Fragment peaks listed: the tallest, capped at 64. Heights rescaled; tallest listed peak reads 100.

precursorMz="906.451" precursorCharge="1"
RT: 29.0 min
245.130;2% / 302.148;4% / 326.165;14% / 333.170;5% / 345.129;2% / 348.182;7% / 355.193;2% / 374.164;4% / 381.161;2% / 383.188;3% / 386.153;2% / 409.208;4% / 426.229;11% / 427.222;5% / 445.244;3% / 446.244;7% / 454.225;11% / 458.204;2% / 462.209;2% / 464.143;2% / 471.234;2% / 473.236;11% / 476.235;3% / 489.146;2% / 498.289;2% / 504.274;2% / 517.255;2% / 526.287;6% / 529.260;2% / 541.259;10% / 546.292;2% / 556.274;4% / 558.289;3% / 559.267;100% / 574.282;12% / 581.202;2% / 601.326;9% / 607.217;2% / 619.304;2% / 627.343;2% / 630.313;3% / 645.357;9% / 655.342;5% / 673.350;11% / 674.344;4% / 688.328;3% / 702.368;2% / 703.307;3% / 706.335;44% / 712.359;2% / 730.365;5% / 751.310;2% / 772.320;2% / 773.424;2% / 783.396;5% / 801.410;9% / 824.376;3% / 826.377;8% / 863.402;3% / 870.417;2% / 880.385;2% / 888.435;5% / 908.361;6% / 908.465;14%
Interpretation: TVFPEVGAS (prob. 99%)
Chemical formula: C41H63N9O14
Calculated monoisotopic mass: 905.4494 Da
Bond coverage: 7 of 8
Organism: Homo sapiens
Measured neutral mass: 905.444 Da
Residues the ladder does not order: T1-V2
Annotated peaks:
- 559.267: y6
- 706.335: y7
- 326.165: internal PEV
- 574.282: b5
- 673.350: b6
- 454.225: internal PEVGA
- 473.236: internal VFPE
- 541.259: y6-H2O
- 801.410: b8
- 645.357: a6
- 348.182: b3
- 888.435: parent-H2O
- 783.396: b8-H2O
- 655.342: b6-H2O
- 730.365: b7
- 333.170: y4
- 427.222: b4-H2O
- 374.164: internal FPE
- 556.274: b5-H2O
- 674.344: b6 iso1
- 383.188: internal PEVG
- 445.244: b4
- 688.328: y7-H2O
- 702.368: a7
- 712.359: b7-H2O
- 462.209: y5
- 245.130: internal FP
- 546.292: a5

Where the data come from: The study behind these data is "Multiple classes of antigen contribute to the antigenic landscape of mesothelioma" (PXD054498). Species sampled: Homo sapiens. Conditions of this sample: material: pleural effusion cells; clinical group: epithelioid malignant pleural mesothelioma; extract: HLA class I peptides (W6/32 immunoprecipitation). Proteolytic digestion was not part of the sample preparation. The instrument was Bruker Daltonics timsTOF series.